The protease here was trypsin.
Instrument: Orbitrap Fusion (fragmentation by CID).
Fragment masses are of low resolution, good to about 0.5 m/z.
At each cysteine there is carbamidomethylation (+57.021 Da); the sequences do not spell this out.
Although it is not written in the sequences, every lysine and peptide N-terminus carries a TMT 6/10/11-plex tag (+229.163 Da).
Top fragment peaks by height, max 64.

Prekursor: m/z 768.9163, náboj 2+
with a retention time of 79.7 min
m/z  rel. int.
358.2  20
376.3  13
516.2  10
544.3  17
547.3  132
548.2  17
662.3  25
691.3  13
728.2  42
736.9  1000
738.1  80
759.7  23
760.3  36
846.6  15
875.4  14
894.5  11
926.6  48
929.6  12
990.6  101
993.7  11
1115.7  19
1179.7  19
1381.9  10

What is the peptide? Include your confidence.
QWM[Oxidation]AIDGNK (0.99)

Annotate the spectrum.
358.2 -> b1; 376.3 -> y1; 544.3 -> b2; 547.3 -> y3; 548.2 -> y3+i; 662.3 -> y4; 875.4 -> b5; 990.6 -> b6

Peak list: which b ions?
b1, b2, b5 and b6.

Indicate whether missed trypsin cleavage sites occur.
It has none.

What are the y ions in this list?
y1, y3 and y4.